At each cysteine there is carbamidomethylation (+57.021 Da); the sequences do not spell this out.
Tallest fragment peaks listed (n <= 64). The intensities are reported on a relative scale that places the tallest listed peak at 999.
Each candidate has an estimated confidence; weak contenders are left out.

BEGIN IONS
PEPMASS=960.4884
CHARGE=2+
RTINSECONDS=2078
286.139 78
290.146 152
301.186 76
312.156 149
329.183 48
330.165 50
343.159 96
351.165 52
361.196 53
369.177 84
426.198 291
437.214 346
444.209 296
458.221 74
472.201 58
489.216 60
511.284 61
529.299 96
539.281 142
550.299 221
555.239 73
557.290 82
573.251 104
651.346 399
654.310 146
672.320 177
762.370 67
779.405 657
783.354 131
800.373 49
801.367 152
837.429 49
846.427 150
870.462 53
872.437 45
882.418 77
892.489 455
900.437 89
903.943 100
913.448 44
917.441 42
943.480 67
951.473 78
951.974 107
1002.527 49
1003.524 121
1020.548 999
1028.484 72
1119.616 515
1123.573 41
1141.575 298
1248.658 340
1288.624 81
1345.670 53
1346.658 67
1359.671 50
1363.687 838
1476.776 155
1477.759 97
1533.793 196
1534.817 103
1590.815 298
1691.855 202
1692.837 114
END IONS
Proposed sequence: EVTGGLDEVQIQTLFDR [weak]; EVTGGLDEVQIQTIFDR [weak]
These differ only by I and L, which have the same mass.
Precursor neutral mass: 1918.962 Da
Identified fragments for the leading candidate: y2 (290.146); y3 (437.214); y4 (550.299); y5 (651.346); y6 (779.405); y7 (892.489); y8 (1020.548); y9 (1119.616); y10 (1248.658); y11 (1363.687); y12 (1476.776); y13 (1533.793); y14 (1590.815); y15 (1691.855); y15++ (846.427); b3 (330.165); b5 (444.209); b6 (557.290); b7 (672.320); b8 (801.367); b9 (900.437); b10 (1028.484); b11 (1141.575); y8-NH3 (1003.524); y11-H2O (1345.670); y11-NH3 (1346.658); y15-H2O++ (837.429); b3-H2O (312.156); b4-H2O (369.177); b5-H2O (426.198); b6-H2O (539.281); b7-H2O (654.310); b8-H2O (783.354); b9-H2O (882.418); b11-H2O (1123.573); a6 (529.299); a9 (872.437); precursor-NH3++ (951.974); GLD internal (286.139); TGGL internal (329.183); GGLD internal (343.159); DEVQ internal (472.201)

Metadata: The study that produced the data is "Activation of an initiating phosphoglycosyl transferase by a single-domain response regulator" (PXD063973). Sample origin: Myxococcus xanthus DK 1622. Conditions of this sample: strain: DK1622 background; material: cells. Proteins were subjected to digestion with trypsin. The measurements used Orbitrap Exploris 480 as the mass spectrometer and HCD for fragmentation.